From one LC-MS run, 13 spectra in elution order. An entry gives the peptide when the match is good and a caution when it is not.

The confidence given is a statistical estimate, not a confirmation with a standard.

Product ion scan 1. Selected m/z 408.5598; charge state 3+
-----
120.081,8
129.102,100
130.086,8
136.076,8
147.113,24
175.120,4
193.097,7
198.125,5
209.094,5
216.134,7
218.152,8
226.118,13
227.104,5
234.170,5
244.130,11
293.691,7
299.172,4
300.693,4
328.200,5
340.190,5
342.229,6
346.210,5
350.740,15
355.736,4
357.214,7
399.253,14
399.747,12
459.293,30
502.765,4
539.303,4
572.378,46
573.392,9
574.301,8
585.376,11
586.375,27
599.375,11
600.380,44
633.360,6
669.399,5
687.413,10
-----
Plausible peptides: no peptide assigned
Measured neutral mass: 1222.658 Da

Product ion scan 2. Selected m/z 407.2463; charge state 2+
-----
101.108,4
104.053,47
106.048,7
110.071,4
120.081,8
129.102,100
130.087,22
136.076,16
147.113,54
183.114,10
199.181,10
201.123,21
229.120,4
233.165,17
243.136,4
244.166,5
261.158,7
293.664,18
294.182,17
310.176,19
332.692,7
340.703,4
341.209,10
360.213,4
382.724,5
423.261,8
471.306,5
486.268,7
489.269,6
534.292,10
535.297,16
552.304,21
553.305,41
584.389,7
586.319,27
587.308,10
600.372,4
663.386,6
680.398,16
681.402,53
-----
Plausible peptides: {"LITPQNK": "moderate"}
Measured neutral mass: 812.478 Da
Fragment assignments: 101.108 K immonium, 129.102 y1-H2O+, 130.087 y1-NH3+, 147.113 y1+, 199.181 a2+, 261.158 y2+, 486.268 y4+, 587.308 y5+

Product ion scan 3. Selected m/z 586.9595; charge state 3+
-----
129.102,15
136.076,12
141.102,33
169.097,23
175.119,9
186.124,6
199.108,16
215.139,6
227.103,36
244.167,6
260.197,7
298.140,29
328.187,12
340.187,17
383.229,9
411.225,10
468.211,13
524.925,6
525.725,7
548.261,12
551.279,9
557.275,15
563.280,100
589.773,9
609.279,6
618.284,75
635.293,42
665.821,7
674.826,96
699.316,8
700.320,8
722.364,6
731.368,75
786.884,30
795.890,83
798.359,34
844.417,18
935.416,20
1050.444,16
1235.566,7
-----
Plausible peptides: unknown
Measured neutral mass: 1757.857 Da

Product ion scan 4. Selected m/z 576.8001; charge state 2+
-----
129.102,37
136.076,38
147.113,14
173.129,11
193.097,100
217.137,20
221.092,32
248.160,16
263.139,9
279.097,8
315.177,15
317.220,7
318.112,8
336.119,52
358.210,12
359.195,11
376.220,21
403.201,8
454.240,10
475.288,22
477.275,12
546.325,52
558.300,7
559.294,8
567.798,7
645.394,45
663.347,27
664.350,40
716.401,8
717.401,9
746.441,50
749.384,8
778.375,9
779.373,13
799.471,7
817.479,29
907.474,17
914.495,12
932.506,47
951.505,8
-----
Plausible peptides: {"GYELNTNITK": "moderate"}
Measured neutral mass: 1151.586 Da
Fragment assignments: 129.102 y1-H2O+, 136.076 Y immonium, 147.113 y1+, 193.097 a2+, 221.092 b2+, 248.160 y2+, 475.288 y4+, 567.798 parent-H2O++, 914.495 y8-H2O+, 932.506 y8+

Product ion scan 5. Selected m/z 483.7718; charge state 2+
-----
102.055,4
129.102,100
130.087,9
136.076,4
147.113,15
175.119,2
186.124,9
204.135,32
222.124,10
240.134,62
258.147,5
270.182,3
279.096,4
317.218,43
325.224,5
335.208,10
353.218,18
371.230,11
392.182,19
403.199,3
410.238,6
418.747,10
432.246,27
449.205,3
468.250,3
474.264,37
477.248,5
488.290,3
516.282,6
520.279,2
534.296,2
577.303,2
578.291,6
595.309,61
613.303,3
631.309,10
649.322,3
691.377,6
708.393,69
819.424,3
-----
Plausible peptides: unknown
Measured neutral mass: 965.529 Da
Some peaks fit a peptide that may have been co-isolated: EKIYDLGK/2 at m/z 483.27, with 147.113 y1+, 204.135 y2+, 258.147 b2+, 317.218 y3+, 371.230 b3+, 432.246 y4+, 534.296 b4+, 595.309 y5+, 649.322 b5+, 708.393 y6+, 819.424 b7+

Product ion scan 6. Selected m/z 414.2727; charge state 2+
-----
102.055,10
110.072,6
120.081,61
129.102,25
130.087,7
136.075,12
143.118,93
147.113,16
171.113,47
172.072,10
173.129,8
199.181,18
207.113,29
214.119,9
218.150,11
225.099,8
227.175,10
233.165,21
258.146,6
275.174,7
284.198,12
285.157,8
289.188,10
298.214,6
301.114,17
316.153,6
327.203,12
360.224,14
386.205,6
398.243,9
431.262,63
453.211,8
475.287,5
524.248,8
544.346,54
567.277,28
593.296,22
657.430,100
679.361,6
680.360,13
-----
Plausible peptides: {"AVLIAAAAK": "very strong"}
Cleavages seen: 7 of 8; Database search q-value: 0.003; Taxon: Cellulophaga lytica; Measured neutral mass: 826.531 Da
Fragment assignments: 129.102 y1-H2O+, 130.087 y1-NH3+, 143.118 a2+, 147.113 y1+, 171.113 b2+, 199.181 internal-LI-CO, 214.119 internal-AAA, 218.150 y2+, 227.175 internal-LI, 284.198 b3+, 285.157 internal-AAAA, 289.188 y3+, 298.214 internal-LIA, 327.203 internal-IAAA, 360.224 y4+, 431.262 y5+, 544.346 y6+, 657.430 y7+

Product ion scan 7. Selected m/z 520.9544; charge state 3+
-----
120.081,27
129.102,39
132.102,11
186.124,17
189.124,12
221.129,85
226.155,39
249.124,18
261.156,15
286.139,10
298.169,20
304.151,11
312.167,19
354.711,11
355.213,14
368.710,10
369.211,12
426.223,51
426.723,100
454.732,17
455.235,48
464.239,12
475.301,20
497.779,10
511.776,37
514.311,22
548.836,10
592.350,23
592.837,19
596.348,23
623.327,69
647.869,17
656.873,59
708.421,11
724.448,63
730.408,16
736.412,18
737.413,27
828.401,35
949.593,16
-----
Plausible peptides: {"TFESFPKPLPNRK": "strong"}
Cleavages seen: 7 of 12; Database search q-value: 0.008; Taxon: Cellulophaga lytica; Measured neutral mass: 1559.841 Da
Fragment assignments: 120.081 F immonium, 129.102 y1-H2O+, 221.129 a2+, 249.124 b2+, 475.301 y8++, 514.311 y4+, 548.836 y9++, 592.350 y10++, 647.869 y11-H2O++, 656.873 y11++, 724.448 y6+, 730.408 y12++, 949.593 y8+

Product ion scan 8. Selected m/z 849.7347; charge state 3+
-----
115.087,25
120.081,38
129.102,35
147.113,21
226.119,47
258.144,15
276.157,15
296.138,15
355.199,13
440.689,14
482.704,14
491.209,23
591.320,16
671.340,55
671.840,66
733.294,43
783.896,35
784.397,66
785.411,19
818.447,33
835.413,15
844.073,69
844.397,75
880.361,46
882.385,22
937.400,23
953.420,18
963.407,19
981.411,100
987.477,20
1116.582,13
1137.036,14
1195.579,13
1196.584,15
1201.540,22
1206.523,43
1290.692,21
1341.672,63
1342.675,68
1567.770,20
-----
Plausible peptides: none found
Measured neutral mass: 2546.182 Da

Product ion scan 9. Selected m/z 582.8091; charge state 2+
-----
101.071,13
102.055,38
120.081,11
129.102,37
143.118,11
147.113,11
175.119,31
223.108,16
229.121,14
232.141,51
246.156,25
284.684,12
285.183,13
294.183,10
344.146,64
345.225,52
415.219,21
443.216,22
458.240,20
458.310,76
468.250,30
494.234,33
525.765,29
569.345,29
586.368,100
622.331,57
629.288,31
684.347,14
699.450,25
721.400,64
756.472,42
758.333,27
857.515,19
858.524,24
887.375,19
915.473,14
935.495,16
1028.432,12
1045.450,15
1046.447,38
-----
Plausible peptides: no confident match
Measured neutral mass: 1163.604 Da

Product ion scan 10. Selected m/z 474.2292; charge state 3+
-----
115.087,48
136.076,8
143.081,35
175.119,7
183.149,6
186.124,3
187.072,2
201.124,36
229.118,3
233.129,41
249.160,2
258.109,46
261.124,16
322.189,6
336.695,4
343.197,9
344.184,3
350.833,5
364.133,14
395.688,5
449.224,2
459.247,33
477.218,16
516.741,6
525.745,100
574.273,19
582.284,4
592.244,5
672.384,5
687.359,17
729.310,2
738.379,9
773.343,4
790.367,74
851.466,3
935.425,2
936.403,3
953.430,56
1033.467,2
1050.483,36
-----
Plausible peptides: unidentified
Measured neutral mass: 1419.666 Da

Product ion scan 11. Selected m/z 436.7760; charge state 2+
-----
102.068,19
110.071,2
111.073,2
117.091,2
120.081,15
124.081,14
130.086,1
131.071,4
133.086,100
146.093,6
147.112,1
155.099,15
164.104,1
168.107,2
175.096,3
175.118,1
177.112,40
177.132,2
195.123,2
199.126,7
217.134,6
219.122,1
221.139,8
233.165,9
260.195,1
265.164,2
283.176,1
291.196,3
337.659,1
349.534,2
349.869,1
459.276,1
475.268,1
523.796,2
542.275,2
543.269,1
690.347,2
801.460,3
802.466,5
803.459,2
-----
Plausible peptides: unknown
Measured neutral mass: 871.537 Da

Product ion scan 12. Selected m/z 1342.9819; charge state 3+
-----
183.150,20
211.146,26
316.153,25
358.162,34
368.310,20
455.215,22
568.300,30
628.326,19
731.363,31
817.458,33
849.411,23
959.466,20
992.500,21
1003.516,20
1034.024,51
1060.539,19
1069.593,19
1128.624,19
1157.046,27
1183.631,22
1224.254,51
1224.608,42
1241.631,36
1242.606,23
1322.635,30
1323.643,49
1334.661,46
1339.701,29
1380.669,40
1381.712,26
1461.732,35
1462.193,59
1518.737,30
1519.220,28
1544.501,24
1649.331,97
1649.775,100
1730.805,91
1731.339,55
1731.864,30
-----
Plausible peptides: {"IEDPIYGGFLYDYGLEDGRGFGFATNGVADSQINISR": "weak"}
Measured neutral mass: 4025.924 Da
Fragment assignments: 358.162 b3+, 455.215 b4+, 568.300 b5+, 628.326 y12-H2O++, 731.363 b6+, 817.458 y7+, 1003.516 y9+, 1034.024 y20++, 1322.635 y25++

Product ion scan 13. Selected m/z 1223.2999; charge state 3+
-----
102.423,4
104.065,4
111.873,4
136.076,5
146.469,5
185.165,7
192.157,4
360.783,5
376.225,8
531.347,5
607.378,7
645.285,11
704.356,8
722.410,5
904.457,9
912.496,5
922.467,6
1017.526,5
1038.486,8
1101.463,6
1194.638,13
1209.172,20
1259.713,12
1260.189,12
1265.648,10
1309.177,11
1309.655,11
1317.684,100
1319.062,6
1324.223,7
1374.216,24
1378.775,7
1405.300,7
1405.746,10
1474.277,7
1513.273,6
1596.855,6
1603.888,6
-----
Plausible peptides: no confident match
Measured neutral mass: 3666.878 Da

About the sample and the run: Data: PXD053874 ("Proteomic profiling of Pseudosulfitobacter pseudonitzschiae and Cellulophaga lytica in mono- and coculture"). The study covers Cellulophaga lytica and Pseudosulfitobacter pseudonitzschiae. Sample details: material: cells from agar colonies; medium: RMAR agar (1.2% agar). Proteolysis: trypsin. Data were collected with HCD fragmentation on Orbitrap Exploris 480.